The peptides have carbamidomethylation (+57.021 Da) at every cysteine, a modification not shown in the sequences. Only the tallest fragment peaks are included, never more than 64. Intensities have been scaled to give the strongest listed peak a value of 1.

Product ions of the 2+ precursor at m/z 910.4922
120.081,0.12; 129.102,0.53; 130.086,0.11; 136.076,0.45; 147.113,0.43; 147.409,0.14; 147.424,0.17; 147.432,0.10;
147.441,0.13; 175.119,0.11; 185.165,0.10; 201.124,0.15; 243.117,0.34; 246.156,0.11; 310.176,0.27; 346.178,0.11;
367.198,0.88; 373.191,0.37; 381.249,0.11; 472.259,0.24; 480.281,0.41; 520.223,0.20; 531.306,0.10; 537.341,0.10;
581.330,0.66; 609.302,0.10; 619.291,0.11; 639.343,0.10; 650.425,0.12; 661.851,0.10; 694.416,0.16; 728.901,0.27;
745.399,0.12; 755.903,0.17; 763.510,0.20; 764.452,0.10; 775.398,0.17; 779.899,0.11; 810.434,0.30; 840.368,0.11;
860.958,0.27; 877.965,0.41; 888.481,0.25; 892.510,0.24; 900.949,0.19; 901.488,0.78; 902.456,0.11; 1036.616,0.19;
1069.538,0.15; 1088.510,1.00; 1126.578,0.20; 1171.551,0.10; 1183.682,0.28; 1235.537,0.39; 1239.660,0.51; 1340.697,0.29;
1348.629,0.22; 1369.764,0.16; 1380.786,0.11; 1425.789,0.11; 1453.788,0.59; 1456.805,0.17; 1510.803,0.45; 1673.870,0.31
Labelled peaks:
147.113  y1
310.176  y2
367.198  y3
480.281  y4
581.330  y5
694.416  y6
1036.616  y9
1183.682  y10
1369.764  y11
1456.805  y12
728.901  y12++
810.434  y13++
860.958  y14++
201.124  b2
1126.578  b9
1239.660  b10
1340.697  b11
1453.788  b12
1510.803  b13
755.903  b13++
1673.870  b14
129.102  y1-H2O
130.086  y1-NH3
346.178  b3-H2O
619.291  b5-H2O
661.851  b11-H2O++
1425.789  a12
901.488  precursor-H2O++
120.081  imm(F)
136.076  imm(Y)
Peptide: VTYSWFSRVITLGYK (99%)
PTMs: none
Theoretical neutral mass: 1818.9669 Da
Share of listed intensity explained: 59%
Order not shown by the fragments: S7-V9

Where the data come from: The sample: run type: standard. For these spectra the fragmentation method was HCD. The peptides are synthetic standards.